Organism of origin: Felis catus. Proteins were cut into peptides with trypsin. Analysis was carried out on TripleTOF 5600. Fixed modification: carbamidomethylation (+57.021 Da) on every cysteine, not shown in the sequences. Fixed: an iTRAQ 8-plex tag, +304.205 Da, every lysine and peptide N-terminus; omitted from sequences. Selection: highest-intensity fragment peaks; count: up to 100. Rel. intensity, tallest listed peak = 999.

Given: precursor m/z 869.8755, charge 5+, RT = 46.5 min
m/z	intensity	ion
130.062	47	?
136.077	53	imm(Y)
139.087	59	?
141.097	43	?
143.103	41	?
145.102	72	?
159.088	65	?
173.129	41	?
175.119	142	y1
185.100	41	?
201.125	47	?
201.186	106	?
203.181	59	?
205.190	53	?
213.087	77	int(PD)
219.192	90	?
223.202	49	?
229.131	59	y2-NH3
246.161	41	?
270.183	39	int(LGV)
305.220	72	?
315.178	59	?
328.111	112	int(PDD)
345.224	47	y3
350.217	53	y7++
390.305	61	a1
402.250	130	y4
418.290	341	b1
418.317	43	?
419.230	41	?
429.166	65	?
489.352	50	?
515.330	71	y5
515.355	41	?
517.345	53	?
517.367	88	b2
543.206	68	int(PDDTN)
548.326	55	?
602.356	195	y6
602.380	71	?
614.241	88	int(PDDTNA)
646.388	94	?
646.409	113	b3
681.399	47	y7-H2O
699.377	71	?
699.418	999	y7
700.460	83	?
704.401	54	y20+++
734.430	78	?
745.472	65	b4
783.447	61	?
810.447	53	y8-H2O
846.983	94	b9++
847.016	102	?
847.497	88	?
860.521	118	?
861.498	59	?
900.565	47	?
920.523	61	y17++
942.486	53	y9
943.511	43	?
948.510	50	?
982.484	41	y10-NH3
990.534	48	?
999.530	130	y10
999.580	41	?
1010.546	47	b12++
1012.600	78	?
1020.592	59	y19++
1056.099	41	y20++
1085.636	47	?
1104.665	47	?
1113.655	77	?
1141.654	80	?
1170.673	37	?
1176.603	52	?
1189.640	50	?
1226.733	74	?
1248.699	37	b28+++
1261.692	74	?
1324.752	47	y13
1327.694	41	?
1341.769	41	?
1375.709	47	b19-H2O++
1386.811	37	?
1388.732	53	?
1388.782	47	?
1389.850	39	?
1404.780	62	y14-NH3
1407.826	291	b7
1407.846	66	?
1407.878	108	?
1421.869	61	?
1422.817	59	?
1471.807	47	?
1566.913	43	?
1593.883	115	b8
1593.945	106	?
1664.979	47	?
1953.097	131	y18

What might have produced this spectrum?
1) LVEVDKDWVPDDTNASLYVRPVIIGNEPSLGVAR (99%)

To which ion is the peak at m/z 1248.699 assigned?
m/z 1248.699 is b28+++: the first 28 residues (LVEVDKDWVPDDTNASLYVRPVIIGNEP), charge 3+.